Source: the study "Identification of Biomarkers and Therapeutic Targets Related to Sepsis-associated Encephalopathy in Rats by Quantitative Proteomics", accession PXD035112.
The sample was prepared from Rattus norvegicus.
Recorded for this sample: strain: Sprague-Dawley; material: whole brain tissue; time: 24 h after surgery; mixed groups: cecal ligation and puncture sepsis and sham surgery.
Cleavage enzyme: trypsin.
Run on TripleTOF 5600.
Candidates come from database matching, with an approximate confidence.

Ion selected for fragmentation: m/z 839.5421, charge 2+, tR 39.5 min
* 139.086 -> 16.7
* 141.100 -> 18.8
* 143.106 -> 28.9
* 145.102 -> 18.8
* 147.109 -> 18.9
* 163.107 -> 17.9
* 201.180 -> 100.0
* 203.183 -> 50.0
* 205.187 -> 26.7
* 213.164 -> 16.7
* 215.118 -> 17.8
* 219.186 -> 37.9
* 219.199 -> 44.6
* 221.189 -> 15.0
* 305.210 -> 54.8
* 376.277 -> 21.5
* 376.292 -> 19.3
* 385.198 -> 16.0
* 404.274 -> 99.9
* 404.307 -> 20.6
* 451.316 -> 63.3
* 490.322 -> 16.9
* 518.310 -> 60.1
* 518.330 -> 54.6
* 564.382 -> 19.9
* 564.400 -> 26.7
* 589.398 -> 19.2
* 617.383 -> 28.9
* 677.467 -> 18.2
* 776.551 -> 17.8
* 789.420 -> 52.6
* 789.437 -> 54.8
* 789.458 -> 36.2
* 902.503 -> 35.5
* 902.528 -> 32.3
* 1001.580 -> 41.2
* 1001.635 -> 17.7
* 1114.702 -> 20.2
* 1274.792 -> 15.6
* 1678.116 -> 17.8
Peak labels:
305.210,whole tag
376.292,a1
404.274,b1
451.316,y1
490.322,a2
518.330,b2
564.400,y2
589.398,a3
617.383,b3
776.551,y4
789.437,b5
902.528,b6
1001.580,b7
1274.792,y9
Match: [+304.2054]-VNVGDIVIIK[+304.2054], very high
PTMs: an iTRAQ 8-plex tag on the N-terminus and an iTRAQ 8-plex tag on K10
Formula: C63[13C]14H136N18[15N]2O20
Monoisotopic mass: 1677.0650 Da
Mass error: +2.8 ppm
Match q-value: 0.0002
Protein: Phospholipid-transporting ATPase (Atp8a1, A6JDA0)
Position in protein: 151-160
Protein's organism: Rattus norvegicus
Measured neutral mass: 1677.070 Da
Residues the ladder does not order: G4-D5